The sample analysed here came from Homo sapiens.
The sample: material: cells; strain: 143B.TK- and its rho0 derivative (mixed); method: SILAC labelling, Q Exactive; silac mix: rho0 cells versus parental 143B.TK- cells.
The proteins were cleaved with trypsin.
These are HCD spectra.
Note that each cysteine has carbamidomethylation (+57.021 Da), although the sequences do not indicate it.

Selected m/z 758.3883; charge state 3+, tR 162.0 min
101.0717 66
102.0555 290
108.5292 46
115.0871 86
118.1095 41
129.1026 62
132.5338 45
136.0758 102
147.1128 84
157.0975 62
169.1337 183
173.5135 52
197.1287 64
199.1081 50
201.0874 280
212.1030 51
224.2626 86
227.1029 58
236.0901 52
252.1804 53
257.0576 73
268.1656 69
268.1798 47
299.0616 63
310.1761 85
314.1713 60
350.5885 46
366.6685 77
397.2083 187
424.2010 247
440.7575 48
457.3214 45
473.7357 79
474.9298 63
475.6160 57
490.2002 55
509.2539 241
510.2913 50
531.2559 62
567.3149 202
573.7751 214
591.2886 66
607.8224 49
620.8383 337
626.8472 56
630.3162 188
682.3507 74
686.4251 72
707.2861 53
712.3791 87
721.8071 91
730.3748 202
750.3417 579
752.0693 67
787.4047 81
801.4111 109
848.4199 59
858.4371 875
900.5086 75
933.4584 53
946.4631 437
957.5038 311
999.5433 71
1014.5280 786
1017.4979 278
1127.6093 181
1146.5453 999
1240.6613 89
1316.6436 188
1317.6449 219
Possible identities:
1. [+42.0106]-ATSRYEPVAEIGVGAYGTVYK - 99%
Modifications: acetylation on the N-terminus; Chemical formula: C103H157N25O33; Calculated monoisotopic mass: 2272.1376 Da; Error: +2.4 ppm; Intensity explained: 76%; Bonds covered: 14 of 20; From protein: Cyclin-dependent kinase 4 (CDK4, P11802); Protein positions: 2-22; Species: Homo sapiens; Residues whose order the peaks leave open: A1-E6, T18-V19
Fragment ions:
mz,ion
102.0555,imm. E
129.1026,y1-18
136.0758,imm. Y
147.1128,y1
157.0975,int. GV
169.1337,int. PV-28
197.1287,int. PV
199.1081,int. EP-28
201.0874,int. AE
227.1029,int. EP
268.1656,int. PVA
310.1761,y2
314.1713,int. AEI
366.6685,b6-18^2
397.2083,int. EPVA
424.2010,b7^2
473.7357,b8^2
509.2539,b9^2
510.2913,y4
567.3149,y5
573.7751,b10^2
630.3162,b11^2
730.3748,y6
750.3417,b6
801.4111,y7
858.4371,y8
946.4631,b8
957.5038,y9
1014.5280,y10
1017.4979,b9
1127.6093,y11
1146.5453,b10
1316.6436,b12
1317.6449,b12 isotope